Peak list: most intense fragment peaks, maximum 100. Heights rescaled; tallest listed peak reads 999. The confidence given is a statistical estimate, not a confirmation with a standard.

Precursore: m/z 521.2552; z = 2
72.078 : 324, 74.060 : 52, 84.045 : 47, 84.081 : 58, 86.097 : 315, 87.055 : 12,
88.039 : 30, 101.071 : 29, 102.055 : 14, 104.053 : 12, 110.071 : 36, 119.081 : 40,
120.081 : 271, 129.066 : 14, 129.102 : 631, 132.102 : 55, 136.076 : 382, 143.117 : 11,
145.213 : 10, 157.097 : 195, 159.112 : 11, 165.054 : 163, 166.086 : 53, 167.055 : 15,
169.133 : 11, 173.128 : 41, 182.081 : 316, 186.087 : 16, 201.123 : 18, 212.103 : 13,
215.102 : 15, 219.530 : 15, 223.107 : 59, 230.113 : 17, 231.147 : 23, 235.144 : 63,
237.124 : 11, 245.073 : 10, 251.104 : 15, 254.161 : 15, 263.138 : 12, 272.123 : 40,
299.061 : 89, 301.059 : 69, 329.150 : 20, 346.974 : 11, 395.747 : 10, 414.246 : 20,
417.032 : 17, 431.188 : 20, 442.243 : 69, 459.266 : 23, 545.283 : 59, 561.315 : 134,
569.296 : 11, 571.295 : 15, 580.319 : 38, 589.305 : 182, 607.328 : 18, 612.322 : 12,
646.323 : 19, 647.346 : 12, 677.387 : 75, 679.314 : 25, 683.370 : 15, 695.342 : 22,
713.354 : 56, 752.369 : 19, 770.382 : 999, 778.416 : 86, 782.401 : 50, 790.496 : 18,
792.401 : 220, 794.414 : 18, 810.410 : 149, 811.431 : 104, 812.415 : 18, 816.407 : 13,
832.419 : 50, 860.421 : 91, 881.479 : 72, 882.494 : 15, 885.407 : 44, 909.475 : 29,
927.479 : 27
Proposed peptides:
#1 GVDPRSTFY (0.99)
Mods: none
Chemical formula: C47H68N12O15
Monoisotopic mass: 1040.4927 Da
Error: +3.0 ppm
Explained intensity: 58%
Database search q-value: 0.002
Observed mass: 1040.496 Da
Fragment ions: y6 at 770.382 | a2 at 129.102 | immonium Y at 136.076 | immonium V at 72.078 | y1 at 182.081 | immonium F at 120.081 | b2 at 157.097 | int(PRSTF) at 589.305 | b8 at 860.421 | int(PRST) at 442.243 | b7 at 713.354 | immonium T at 74.060 | y7 at 885.407 | b3 at 272.123 | immonium D at 88.039 | b7-H2O at 695.342 | y2 at 329.150 | y6-H2O at 752.369 | int(PR) at 254.161 | int(VD) at 215.102 | b5(2+) at 263.138 | b6 at 612.322

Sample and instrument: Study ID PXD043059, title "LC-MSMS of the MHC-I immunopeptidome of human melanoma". The sample was sourced from Homo sapiens. Recorded for this sample: extract: MHC class I immunoprecipitated peptides. Keep in mind that nobody digested this sample with a protease before measuring it. Instrument for these spectra: orbitrap.